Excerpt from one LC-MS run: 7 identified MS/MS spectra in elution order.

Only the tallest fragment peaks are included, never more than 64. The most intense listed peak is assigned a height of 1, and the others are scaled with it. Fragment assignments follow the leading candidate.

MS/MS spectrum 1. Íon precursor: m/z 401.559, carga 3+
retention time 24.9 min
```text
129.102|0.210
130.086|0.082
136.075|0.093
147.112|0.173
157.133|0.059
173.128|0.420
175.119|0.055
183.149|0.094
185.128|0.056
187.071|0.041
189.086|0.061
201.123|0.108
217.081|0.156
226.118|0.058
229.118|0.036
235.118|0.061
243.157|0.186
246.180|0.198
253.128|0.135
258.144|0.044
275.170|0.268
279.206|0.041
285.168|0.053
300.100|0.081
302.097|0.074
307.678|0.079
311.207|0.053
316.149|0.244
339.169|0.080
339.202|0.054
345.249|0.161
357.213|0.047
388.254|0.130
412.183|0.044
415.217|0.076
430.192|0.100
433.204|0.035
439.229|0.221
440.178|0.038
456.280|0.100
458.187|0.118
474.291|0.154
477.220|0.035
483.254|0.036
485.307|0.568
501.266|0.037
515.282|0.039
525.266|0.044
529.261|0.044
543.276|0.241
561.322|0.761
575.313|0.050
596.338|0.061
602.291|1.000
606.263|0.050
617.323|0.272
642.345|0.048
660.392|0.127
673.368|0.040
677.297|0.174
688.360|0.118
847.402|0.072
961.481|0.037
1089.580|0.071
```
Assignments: 147.112 = y1 +K; 246.180 = y2 +V; 345.249 = y3 +V; 173.128 = y3(2+); 474.291 = y4 +E; 561.322 = y5 +S; 660.392 = y6 +V; 961.481 = y9 +DGE; 1089.580 = y10 +K; 357.213 = b3 +LKD; 543.276 = b5 +GE; 642.345 = b6 +V; 129.102 = y1-H2O; 130.086 = y1-NH3; 456.280 = y4-H2O; 415.217 = y8-NH3(2+); 339.202 = b3-H2O; 525.266 = b5-H2O; 515.282 = a5; 302.097 = int. DGE; 316.149 = int. EVS; 430.192 = int. KDGE
Candidates: {"LKDGEVSEVVK": "99%"}
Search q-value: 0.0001
Looks chimeric with: EGMPIGAK, charge 2, m/z 401.71; its peaks: 187.071 = b2; 275.170 = y3; 388.254 = y4; 485.307 = y5; 673.368 = y7

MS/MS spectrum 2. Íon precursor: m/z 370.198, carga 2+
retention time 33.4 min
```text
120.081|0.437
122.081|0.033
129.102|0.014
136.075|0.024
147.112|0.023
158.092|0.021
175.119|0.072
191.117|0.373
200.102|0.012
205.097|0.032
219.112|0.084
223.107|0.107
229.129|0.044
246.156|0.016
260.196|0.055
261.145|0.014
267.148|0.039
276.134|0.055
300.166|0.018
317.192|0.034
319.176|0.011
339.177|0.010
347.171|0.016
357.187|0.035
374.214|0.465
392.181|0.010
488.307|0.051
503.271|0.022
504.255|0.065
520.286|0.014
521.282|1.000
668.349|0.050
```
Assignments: 175.119 = y1 +R; 246.156 = y2 +A; 317.192 = y3 +A; 374.214 = y4 +G; 521.282 = y5 +F; 261.145 = y5(2+); 668.349 = y6 +F; 219.112 = b2 +AF; 158.092 = y1-NH3; 229.129 = y2-NH3; 300.166 = y3-NH3; 357.187 = y4-NH3; 504.255 = y5-NH3; 191.117 = a2; 200.102 = int. GAA; 205.097 = int. FG; 276.134 = int. FGA; 347.171 = int. FGAA; 120.081 = immonium F
Candidates: {"AFFGAAR": "99%"}
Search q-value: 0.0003

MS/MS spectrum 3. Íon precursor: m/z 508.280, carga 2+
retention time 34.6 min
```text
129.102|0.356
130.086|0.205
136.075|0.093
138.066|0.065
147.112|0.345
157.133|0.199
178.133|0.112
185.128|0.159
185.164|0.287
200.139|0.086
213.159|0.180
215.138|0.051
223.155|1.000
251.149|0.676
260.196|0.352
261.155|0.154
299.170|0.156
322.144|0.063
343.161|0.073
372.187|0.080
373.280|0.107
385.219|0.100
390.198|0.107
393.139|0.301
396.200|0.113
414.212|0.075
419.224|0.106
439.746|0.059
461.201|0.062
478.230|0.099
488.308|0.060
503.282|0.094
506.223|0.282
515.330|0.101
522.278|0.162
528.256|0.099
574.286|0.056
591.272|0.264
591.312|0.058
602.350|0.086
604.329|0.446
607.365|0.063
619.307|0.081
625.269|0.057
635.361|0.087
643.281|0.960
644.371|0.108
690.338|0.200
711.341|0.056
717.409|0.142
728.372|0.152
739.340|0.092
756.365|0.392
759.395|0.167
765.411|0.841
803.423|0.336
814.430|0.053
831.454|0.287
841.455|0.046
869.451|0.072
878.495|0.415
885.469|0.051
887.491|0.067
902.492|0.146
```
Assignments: 147.112 = y1 +K; 260.196 = y2 +L; 373.280 = y3 +I; 488.308 = y4 +D; 602.350 = y5 +N; 765.411 = y6 +Y; 878.495 = y7 +I; 251.149 = b2 +HI; 414.212 = b3 +Y; 528.256 = b4 +N; 643.281 = b5 +D; 322.144 = b5(2+); 756.365 = b6 +I; 869.451 = b7 +L; 129.102 = y1-H2O; 130.086 = y1-NH3; 396.200 = b3-H2O; 625.269 = b5-H2O; 739.340 = b6-NH3; 223.155 = a2; 728.372 = a6; 841.455 = a7; 343.161 = int. NDI; 393.139 = int. YND; 506.223 = int. IYND; 136.075 = immonium Y
Candidates: {"HIYNDILK": "99%"}
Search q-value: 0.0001

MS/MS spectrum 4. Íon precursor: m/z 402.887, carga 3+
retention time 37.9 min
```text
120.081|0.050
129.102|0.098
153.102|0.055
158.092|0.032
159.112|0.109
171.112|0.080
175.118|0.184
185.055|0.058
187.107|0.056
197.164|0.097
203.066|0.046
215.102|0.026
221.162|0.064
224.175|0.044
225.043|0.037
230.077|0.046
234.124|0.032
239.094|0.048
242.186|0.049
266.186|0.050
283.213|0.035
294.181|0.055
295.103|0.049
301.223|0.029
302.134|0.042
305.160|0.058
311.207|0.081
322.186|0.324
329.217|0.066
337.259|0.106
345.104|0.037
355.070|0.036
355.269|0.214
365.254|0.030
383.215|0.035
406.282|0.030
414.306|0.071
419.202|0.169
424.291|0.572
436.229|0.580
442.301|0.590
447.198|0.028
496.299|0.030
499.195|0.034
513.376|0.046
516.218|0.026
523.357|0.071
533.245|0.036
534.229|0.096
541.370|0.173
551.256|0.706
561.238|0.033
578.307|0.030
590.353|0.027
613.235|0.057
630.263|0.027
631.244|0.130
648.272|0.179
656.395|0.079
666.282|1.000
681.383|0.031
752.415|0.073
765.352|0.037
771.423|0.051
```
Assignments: 175.118 = y1 +R; 322.186 = y2 +F; 436.229 = y3 +N; 551.256 = y4 +D; 666.282 = y5 +D; 765.352 = y6 +V; 242.186 = b2 +KL; 355.269 = b3 +I; 442.301 = b4 +S; 541.370 = b5 +V; 656.395 = b6 +D; 771.423 = b7 +D; 158.092 = y1-NH3; 305.160 = y2-NH3; 419.202 = y3-NH3; 533.245 = y4-H2O; 534.229 = y4-NH3; 648.272 = y5-H2O; 224.175 = b2-H2O; 337.259 = b3-H2O; 424.291 = b4-H2O; 523.357 = b5-H2O; 414.306 = a4; 513.376 = a5; 159.112 = int. SV-CO; 187.107 = int. SV; 215.102 = int. VD; 230.077 = int. DN; 302.134 = int. SVD; 345.104 = int. DDN; 120.081 = immonium F
Candidates: {"KLISVDDNFR": "99%"}
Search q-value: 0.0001

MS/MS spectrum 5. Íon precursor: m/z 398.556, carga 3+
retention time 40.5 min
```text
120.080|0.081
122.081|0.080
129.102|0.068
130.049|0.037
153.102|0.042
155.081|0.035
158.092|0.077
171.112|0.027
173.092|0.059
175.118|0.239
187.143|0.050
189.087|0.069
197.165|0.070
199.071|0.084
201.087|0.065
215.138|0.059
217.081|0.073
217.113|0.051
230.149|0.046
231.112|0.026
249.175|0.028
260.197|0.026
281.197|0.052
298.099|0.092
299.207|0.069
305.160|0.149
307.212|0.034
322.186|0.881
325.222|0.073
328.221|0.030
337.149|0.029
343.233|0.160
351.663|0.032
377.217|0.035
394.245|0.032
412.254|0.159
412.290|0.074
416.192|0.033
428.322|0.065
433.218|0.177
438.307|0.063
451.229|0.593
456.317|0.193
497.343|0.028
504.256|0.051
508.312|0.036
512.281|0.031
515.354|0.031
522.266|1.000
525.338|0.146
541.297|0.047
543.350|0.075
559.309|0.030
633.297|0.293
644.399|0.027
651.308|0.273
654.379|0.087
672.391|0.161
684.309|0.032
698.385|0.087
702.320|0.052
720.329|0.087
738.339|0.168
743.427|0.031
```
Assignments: 175.118 = y1 +R; 322.186 = y2 +F; 451.229 = y3 +E; 522.266 = y4 +A; 651.308 = y5 +E; 738.339 = y6 +S; 230.149 = b2 +KT; 343.233 = b3 +L; 456.317 = b4 +L; 543.350 = b5 +S; 672.391 = b6 +E; 743.427 = b7 +A; 158.092 = y1-NH3; 305.160 = y2-NH3; 433.218 = y3-H2O; 217.113 = y3-H2O(2+); 504.256 = y4-H2O; 633.297 = y5-H2O; 720.329 = y6-H2O; 325.222 = b3-H2O; 438.307 = b4-H2O; 525.338 = b5-H2O; 654.379 = b6-H2O; 428.322 = a4; 515.354 = a5; 644.399 = a6; 173.092 = int. EA-CO; 187.143 = int. TL-CO; 189.087 = int. SE-CO; 199.071 = int. SE-H2O; 201.087 = int. EA; 215.138 = int. TL; 217.081 = int. SE; 328.221 = int. TLL; 120.080 = immonium F
Candidates: {"KTLLSEAEFR": "99%"}
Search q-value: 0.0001

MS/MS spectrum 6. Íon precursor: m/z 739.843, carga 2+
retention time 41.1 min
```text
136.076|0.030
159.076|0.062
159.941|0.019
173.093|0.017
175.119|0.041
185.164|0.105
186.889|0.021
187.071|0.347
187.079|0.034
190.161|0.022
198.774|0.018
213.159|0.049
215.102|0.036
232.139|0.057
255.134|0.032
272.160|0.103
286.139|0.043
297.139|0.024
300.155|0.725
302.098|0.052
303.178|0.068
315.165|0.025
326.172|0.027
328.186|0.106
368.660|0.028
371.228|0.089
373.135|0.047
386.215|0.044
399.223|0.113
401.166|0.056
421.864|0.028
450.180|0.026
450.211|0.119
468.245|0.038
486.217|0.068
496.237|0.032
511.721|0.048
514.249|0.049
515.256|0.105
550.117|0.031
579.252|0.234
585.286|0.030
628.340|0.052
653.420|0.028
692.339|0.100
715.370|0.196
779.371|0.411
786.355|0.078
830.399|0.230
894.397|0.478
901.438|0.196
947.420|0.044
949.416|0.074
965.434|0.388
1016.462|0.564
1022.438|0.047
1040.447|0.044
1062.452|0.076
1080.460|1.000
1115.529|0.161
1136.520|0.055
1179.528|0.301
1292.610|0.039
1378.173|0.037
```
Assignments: 175.119 = y1 +R; 232.139 = y2 +G; 303.178 = y3 +A; 450.211 = y4 +M(+15.99); 579.252 = y5 +E; 692.339 = y6 +I; 779.371 = y7 +S; 894.397 = y8 +D; 965.434 = y9 +A; 1080.460 = y10 +D; 1179.528 = y11 +V; 1292.610 = y12 +L; 187.071 = b2 +GE; 300.155 = b3 +L; 399.223 = b4 +V; 514.249 = b5 +D; 585.286 = b6 +A; 386.215 = y4-CH4SO; 515.256 = y5-CH4SO; 628.340 = y6-CH4SO; 715.370 = y7-CH4SO; 830.399 = y8-CH4SO; 901.438 = y9-CH4SO; 947.420 = y9-H2O; 1016.462 = y10-CH4SO; 1062.452 = y10-H2O; 1115.529 = y11-CH4SO; 496.237 = b5-H2O; 159.076 = a2; 272.160 = a3; 371.228 = a4; 185.164 = int. LV-CO; 213.159 = int. LV; 215.102 = int. VD; 286.139 = int. VDA; 302.098 = int. DAD; 328.186 = int. LVD; 401.166 = int. VDAD
Candidates: {"GELVDADSIEM(+15.99)AGR": "99%"}
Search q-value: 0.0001

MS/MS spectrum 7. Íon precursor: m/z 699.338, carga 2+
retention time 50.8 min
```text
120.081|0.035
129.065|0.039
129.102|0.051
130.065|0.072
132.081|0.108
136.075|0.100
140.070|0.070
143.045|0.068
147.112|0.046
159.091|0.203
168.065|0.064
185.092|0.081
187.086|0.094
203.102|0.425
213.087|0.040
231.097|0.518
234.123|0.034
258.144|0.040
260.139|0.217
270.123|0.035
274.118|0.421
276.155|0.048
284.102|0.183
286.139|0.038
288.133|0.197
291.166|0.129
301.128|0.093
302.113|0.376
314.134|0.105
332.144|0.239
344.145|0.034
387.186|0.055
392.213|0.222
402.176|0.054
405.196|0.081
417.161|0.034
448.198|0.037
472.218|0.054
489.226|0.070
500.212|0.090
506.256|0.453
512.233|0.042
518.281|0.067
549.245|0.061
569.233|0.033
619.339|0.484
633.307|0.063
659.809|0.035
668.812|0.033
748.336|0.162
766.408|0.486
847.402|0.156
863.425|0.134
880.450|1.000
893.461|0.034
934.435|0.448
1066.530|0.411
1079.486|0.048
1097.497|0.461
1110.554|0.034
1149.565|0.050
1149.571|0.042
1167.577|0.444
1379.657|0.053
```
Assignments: 147.112 = y1 +K; 291.166 = y3 +GS; 392.213 = y4 +T; 506.256 = y5 +N; 619.339 = y6 +I; 766.408 = y7 +F; 880.450 = y8 +N; 1066.530 = y9 +W; 1167.577 = y10 +T; 231.097 = b2 +TE; 332.144 = b3 +T; 129.102 = y1-H2O; 489.226 = y5-NH3; 863.425 = y8-NH3; 1149.571 = y10-H2O; 213.087 = b2-H2O; 314.134 = b3-H2O; 500.212 = b4-H2O; 203.102 = a2; 260.139 = int. TW-CO; 270.123 = int. TW-H2O; 288.133 = int. TW; 301.128 = int. WN; 402.176 = int. TWN; 448.198 = int. WNF; 549.245 = int. TWNF; 120.081 = immonium F; 159.091 = immonium W
Candidates: {"TETWNFINTGSK": "99%"}
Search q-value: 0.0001
Looks chimeric with: DWYSVDDIEEK, charge 2, m/z 699.81; its peaks: 276.155 = y2; 302.113 = b2; 405.196 = y3; 518.281 = y4; 633.307 = y5; 748.336 = y6; 847.402 = y7; 934.435 = y8; 1097.497 = y9

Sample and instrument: The biological source of the sample is Staphylococcus aureus. The peptides result from digestion with trypsin. Instrument = Q Exactive.